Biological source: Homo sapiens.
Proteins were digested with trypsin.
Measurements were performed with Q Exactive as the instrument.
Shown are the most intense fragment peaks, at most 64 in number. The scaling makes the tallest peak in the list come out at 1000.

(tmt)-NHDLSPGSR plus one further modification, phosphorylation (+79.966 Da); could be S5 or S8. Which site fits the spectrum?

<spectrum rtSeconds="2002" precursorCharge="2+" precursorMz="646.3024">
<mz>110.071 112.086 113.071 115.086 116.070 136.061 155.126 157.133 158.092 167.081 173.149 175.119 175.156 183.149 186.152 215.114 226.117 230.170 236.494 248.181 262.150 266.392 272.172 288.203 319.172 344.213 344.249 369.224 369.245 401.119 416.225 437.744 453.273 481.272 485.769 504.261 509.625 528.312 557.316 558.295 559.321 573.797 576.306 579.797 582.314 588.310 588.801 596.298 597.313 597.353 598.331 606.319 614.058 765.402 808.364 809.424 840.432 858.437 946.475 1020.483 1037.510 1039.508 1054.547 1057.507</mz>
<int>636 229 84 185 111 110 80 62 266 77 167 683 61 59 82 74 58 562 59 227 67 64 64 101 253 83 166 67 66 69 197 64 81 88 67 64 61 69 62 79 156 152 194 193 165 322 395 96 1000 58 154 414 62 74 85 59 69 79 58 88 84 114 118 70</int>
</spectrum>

The modification sits at S5, so the peptide is (tmt)-NHDLS(ph)PGSR. The modification must be on S5, not on S8, to fit y2 at 262.150, y3 at 319.172 and y4 at 416.225.

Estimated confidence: 99%
Explained peaks:
110.07,Imm-H
112.09,Imm-R-NH3
158.09,y1-NH3
175.12,y1
230.17,whole tag
262.15,y2
319.17,y3
344.21,b1
416.23,y4
453.27,a2
481.27,b2
596.30,b3
597.31,p-H3PO4(2+)
598.33,y6-H3PO4